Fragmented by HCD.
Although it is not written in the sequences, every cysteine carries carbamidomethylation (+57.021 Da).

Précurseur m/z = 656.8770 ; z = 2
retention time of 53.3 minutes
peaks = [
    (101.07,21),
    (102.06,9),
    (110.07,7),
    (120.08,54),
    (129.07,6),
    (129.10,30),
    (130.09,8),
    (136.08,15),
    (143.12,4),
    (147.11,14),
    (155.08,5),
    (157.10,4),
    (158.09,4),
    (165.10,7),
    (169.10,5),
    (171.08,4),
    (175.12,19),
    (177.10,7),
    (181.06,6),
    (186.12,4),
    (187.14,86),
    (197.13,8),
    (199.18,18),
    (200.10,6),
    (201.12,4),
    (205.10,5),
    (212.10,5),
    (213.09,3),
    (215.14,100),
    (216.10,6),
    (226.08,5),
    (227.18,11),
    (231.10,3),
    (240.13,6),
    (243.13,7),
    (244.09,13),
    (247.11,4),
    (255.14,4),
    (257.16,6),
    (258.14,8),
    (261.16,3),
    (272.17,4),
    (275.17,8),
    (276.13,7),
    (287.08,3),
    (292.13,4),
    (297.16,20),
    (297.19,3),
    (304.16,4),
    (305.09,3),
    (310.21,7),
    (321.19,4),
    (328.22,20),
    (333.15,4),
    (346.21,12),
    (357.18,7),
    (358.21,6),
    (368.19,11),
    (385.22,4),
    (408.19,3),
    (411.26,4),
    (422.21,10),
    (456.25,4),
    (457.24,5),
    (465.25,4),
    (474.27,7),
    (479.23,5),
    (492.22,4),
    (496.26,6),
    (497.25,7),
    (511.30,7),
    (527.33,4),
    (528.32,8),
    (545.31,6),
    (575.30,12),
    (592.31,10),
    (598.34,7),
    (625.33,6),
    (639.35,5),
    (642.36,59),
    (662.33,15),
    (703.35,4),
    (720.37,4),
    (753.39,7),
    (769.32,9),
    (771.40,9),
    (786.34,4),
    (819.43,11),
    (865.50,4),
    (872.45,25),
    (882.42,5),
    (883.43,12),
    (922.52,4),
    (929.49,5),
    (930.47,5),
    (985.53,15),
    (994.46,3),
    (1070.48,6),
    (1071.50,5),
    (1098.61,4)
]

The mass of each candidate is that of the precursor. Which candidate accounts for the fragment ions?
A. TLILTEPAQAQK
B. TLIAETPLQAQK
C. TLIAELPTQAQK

A (TLILTEPAQAQK).

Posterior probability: 99%
Fragment matches: y1 at 147.11, y2 at 275.17, y3 at 346.21, y4 at 474.27, y5 at 545.31, y6 at 642.36, y7 at 771.40, y8 at 872.45, y9 at 985.53, y10 at 1098.61, b2 at 215.14, b3 at 328.22, y1-H2O at 129.10, y1-NH3 at 130.09, y2-H2O at 257.16, y2-NH3 at 258.14, y4-NH3 at 457.24, y6-NH3 at 625.33, y7-H2O at 753.39, b2-H2O at 197.13, b3-H2O at 310.21, a2 at 187.14, internal PA at 169.10, internal LI-CO at 199.18, internal AQ at 200.10, internal TE-H2O at 213.09, internal LI at 227.18, internal TE at 231.10, internal PAQ at 297.16, internal PAQA at 368.19, imm. Q at 101.07, imm. E at 102.06